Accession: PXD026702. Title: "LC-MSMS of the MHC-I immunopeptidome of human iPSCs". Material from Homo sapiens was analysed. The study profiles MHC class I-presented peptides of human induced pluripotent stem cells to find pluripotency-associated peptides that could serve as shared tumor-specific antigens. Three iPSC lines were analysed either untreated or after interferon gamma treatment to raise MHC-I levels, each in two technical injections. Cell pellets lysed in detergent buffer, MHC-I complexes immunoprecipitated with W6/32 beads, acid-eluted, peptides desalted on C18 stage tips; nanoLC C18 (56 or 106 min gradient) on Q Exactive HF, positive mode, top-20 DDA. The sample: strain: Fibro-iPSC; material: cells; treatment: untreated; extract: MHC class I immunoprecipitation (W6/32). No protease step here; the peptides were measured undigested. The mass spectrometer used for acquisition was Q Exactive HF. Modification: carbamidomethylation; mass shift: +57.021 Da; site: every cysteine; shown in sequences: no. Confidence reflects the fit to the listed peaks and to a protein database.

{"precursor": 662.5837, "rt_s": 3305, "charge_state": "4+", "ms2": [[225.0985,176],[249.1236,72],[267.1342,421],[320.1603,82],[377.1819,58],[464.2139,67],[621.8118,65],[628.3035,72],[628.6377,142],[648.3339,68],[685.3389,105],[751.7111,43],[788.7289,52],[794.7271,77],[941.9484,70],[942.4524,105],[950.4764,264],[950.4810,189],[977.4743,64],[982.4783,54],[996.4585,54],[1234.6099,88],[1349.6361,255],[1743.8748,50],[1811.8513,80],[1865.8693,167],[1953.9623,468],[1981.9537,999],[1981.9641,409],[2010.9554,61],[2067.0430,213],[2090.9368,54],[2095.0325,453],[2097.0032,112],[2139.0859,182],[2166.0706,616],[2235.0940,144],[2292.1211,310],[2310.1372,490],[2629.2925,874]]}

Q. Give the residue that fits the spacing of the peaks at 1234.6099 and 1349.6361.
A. The step is 115.0262; aspartate (D) has residue mass 115.0269 and matches it.

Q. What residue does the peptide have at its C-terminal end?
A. F = phenylalanine.

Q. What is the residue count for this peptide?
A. Residue count: 24.

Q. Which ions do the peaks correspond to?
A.
* 225.10 = b2
* 249.12 = y2-H2O
* 267.13 = y2
* 320.16 = y3-H2O
* 377.18 = y4-H2O
* 464.21 = y5-H2O
* 628.30 = b16+++
* 628.64 = b16+++ 13C
* 648.33 = y7-H2O
* 751.71 = b20+++
* 941.95 = b16++
* 942.45 = b16++ 13C
* 950.48 = b8
* 982.48 = b17-H2O++
* 1234.61 = b10
* 1349.64 = b11
* 1811.85 = b15
* 1865.87 = b16-NH3
* 1953.96 = a17
* 1981.96 = b17
* 2010.96 = y19
* 2067.04 = a18
* 2095.03 = b18
* 2166.07 = b19
* 2235.09 = b20-H2O
* 2292.12 = b21-H2O
* 2310.14 = b21

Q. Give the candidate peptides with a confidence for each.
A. {"SHQKRTPDFHDKYGNAVLASGATF": 0.99}

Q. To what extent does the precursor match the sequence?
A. From the calculated m/z, 662.5808, an error of +4.5 ppm follows.

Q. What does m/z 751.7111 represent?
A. m/z 751.7111 = b20+++; the first 20 residues (SHQKRTPDFHDKYGNAVLAS), charge 3+.